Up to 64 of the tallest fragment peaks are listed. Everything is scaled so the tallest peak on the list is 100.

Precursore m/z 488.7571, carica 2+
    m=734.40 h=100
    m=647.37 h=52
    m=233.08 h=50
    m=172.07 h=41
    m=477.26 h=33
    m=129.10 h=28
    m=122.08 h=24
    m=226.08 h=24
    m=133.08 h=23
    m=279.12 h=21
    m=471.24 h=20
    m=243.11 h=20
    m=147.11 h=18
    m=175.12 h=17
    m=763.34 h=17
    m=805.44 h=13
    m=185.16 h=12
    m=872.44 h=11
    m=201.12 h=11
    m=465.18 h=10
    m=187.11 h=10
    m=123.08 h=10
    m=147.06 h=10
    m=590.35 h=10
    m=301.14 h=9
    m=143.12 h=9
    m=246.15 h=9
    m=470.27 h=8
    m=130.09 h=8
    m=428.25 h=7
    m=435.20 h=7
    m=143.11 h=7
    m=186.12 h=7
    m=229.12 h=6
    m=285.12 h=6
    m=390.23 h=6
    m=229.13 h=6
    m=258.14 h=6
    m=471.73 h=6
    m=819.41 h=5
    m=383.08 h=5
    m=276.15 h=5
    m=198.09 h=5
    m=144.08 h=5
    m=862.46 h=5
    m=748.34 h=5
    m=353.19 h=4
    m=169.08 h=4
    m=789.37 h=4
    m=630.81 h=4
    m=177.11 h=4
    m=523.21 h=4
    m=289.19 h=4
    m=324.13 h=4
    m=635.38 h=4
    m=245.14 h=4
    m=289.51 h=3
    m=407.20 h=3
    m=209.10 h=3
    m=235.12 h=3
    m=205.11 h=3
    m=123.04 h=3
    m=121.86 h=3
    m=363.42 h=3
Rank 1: NGASGISSGVK (almost certain, 99%)
Formula: C39H69N13O16; Calculated mass: 975.4985 Da; Precursor error: +1.1 ppm; Explained intensity: 48%; Residues whose order the peaks leave open: S8-V10
Fragment ions:
* 734.40 = y8
* 647.37 = y7
* 172.07 = b2
* 477.26 = y5
* 129.10 = y1-H2O
* 226.08 = b3-NH3
* 243.11 = b3
* 147.11 = y1
* 805.44 = y9
* 201.12 = int IS
* 590.35 = y6
* 130.09 = y1-NH3
* 390.23 = y4
* 258.14 = int SGI
* 144.08 = a2
* 862.46 = y10

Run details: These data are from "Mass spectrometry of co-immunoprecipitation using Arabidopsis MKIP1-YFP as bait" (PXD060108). In terms of species, the sample is from Arabidopsis thaliana. Experimental condition: strain: Col-0; extract: anti-YFP co-immunoprecipitate. Proteins were proteolysed with trypsin. Instrument = Q Exactive. Processing: isotope clusters collapsed and converted to charge 1; other peaks left as measured.